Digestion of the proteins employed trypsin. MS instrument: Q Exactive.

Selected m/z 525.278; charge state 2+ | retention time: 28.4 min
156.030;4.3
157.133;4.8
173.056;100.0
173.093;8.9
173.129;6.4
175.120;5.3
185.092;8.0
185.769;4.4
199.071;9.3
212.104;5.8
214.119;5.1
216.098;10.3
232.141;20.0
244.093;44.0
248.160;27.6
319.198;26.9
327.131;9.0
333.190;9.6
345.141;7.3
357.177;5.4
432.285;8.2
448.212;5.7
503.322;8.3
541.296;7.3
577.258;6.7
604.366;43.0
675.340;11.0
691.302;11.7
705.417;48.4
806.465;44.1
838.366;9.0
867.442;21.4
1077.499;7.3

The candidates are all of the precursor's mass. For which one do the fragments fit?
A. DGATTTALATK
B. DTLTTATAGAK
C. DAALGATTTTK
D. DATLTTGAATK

A. Matched b and y ions: 10 for A, 0 for B, 1 for C and 2 for D.

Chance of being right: 0.99
Ions assigned:
mz,ion
173.056,b2
173.093,internal-AT
216.098,a3
244.093,b3
248.160,y2
319.198,y3
327.131,b4-H2O
345.141,b4
432.285,y4
503.322,y5
604.366,y6
705.417,y7
806.465,y8